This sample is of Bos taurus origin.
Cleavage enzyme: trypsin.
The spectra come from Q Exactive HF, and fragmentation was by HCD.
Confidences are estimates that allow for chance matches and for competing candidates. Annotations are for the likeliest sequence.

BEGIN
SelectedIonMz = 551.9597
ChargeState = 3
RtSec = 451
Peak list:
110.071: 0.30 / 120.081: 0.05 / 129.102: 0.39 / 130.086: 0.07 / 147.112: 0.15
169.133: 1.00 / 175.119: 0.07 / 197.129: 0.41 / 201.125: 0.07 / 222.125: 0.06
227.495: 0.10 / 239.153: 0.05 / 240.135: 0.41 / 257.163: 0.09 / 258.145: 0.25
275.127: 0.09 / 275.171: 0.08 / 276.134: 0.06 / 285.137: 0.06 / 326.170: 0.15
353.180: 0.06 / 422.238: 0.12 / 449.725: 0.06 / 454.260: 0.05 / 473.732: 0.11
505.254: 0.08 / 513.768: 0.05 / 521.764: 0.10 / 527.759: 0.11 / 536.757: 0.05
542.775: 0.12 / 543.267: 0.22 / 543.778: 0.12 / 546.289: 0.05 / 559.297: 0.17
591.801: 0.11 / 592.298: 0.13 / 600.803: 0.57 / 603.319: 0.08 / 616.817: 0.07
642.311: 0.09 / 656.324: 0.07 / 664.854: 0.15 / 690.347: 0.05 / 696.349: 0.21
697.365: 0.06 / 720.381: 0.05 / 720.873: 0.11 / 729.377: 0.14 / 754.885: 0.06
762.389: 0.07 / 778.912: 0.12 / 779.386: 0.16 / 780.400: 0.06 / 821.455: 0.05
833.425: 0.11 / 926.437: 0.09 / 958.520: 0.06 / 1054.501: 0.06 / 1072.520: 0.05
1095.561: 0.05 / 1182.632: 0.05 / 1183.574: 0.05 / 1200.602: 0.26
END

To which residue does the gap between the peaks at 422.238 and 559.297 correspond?
The gap amounts to 137.059; the matching residue is histidine (H) at residue mass 137.059.

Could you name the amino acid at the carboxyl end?
Lysine, written K.

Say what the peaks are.
y1 (147.112) | y2 (275.171) | y3 (422.238) | y4 (559.297) | y5 (696.349) | y6 (833.425) | y10 (1200.602) | y10^2 (600.803) | y11^2 (664.854) | y12^2 (729.377) | y13^2 (778.912) | b2 (197.129) | b3 (326.170) | b4 (454.260) | b8 (821.455) | b9 (958.520) | b10 (1095.561) | b11^2 (616.817) | b12^2 (690.347) | y1-18 (129.102) | y1-17 (130.086) | y2-18 (257.163) | y2-17 (258.145) | y10-17 (1183.574) | y10-17^2 (592.298) | y12-18^2 (720.381) | y12-17^2 (720.873) | b7-17^2 (353.180) | a2 (169.133) | precursor-17^3 (546.289) | internal HH (275.127) | internal FQ (276.134) | internal HF (285.137) | internal PGNVH (505.254) | internal PGNVHH (642.311) | immonium H (110.071) | immonium F (120.081)

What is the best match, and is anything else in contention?
PVEKPGNVHHHFQK (prob. 99%)